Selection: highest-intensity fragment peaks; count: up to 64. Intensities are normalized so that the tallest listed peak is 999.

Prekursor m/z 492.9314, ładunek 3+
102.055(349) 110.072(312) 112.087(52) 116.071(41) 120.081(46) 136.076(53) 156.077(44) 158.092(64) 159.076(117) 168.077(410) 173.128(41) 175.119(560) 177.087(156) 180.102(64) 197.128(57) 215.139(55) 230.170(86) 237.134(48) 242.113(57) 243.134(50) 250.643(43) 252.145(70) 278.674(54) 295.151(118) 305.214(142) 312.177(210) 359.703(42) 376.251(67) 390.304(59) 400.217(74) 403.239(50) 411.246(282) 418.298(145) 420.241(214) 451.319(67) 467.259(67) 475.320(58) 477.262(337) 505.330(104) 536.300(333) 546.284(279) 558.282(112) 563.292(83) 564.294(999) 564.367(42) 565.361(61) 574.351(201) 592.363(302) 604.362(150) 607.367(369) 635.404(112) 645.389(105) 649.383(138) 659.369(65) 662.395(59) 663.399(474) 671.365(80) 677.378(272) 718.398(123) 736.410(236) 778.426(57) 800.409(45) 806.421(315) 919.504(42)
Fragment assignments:
- y1, 175.119
- y2, 312.177
- y3, 411.246
- y4, 558.282
- y5, 671.365
- y6, 800.409
- b1, 420.241
- b2, 477.262
- b3, 564.294
- b4, 677.378
- b5, 806.421
- b6, 919.504
- y1-NH3, 158.092
- y2-NH3, 295.151
- y5-CH4SO, 607.367
- y6-CH4SO, 736.410
- b3-H2O, 546.284
- b4-H2O, 659.369
- a3, 536.300
- a4, 649.383
- a5, 778.426
- internal LE-CO, 215.139
- internal VH, 237.134
- internal LE, 243.134
- E immonium, 102.055
- H immonium, 110.072
- R-NH3 immonium, 112.087
- tag ion, 305.214
First choice: [+304.2071]-DGSLELM[+15.9949]VHR (high)
Modified residues: a TMTpro tag on the N-terminus and oxidation on M7
Precursor mass error: -0.2 ppm
Cleavages seen: 9 of 9
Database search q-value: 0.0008
Taxon: Homo sapiens
Precursor neutral mass: 1475.772 Da
Stretches of unproven order: none

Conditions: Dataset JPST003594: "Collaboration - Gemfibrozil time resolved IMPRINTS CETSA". The specimen is from Homo sapiens. Conditions of this sample: strain: PC3; fraction: 7. Enzymatic digestion was performed using trypsin. Peptides were fragmented with HCD and the spectra were recorded on Q Exactive.